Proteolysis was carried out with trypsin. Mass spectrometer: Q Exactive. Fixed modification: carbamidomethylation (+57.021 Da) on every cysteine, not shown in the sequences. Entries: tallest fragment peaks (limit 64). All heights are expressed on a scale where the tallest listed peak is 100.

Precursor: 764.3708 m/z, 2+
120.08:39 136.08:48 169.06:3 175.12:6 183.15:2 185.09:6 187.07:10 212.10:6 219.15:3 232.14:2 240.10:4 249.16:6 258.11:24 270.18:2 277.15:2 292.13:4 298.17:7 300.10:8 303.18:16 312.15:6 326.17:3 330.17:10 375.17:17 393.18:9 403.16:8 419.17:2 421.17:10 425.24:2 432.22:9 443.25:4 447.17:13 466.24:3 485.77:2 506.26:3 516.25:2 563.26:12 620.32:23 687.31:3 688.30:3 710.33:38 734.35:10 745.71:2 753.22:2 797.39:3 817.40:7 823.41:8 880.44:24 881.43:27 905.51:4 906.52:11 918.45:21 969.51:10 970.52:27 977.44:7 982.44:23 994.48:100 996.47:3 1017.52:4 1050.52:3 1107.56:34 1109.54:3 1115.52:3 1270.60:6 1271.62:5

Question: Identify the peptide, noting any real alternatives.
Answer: EGAYINGLFMEGAR
Estimated confidence: 0.90

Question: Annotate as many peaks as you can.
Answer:
- immonium F, 120.08
- immonium Y, 136.08
- b2-H2O+, 169.06
- y1+, 175.12
- b2+, 187.07
- b3-H2O+, 240.10
- int(YI-CO), 249.16
- b3+, 258.11
- int(YI), 277.15
- int(GAY), 292.13
- y3+, 303.18
- a4+, 393.18
- b4-H2O+, 403.16
- b4+, 421.17
- y4+, 432.22
- b5-H2O+, 516.25
- y5+, 563.26
- b7-H2O+, 687.31
- b7-NH3+, 688.30
- y6+, 710.33
- y7+, 823.41
- y8+, 880.44
- y9-NH3+, 977.44
- y9+, 994.48
- y10+, 1107.56

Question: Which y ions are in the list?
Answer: y1, y3, y4, y5, y6, y7, y8, y9 and y10.

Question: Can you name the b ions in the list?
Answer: b2, b3 and b4.

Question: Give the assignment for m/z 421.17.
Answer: The ion b4+ gives the peak at m/z 421.17; it corresponds to the first 4 residues (EGAY), charge 1+.